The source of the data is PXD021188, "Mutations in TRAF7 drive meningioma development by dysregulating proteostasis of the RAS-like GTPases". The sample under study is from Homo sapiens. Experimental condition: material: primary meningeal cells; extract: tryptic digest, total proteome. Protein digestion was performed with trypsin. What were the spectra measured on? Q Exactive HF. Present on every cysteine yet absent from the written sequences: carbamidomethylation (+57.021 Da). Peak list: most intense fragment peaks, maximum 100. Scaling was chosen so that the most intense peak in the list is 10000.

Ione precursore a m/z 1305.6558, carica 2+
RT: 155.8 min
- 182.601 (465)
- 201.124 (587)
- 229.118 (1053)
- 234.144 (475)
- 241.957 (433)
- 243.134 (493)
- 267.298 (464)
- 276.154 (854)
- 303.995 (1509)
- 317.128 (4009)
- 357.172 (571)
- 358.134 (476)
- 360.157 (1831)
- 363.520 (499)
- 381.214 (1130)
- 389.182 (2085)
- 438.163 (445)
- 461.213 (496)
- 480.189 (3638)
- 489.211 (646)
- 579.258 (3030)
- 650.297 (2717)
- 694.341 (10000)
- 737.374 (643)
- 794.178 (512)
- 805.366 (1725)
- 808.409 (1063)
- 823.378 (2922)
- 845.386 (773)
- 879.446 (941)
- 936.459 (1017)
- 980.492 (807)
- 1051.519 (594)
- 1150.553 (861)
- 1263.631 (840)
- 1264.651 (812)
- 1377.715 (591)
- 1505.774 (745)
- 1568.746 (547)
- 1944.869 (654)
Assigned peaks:
mz,ion
694.341,y6
823.378,y7
360.157,b3
805.366,y7-H2O
381.214,y3
229.118,b2
936.459,y8
1150.553,y10
1263.631,y11
845.386,b7-H2O
1505.774,y13
489.211,b4-H2O
201.124,a2
243.134,int. EL
234.144,y2
Sequence: EVMFLNELEEILDVIEPSEFSK, probability 0.90
Mods: none | Share of listed intensity explained: 47% | Backbone bonds with an ion: 10 of 21 | From protein: Serine/threonine-protein phosphatase 2A 56 kDa regulatory subunit delta isoform (PPP2R5D, Q14738) | Residues: 377-398 | Protein's organism: Homo sapiens | Precursor neutral mass: 2609.297 Da | Residues whose order the peaks leave open: E1-V2, F4-E9, E10-I11, D13-V14, P17-E19, S21-K22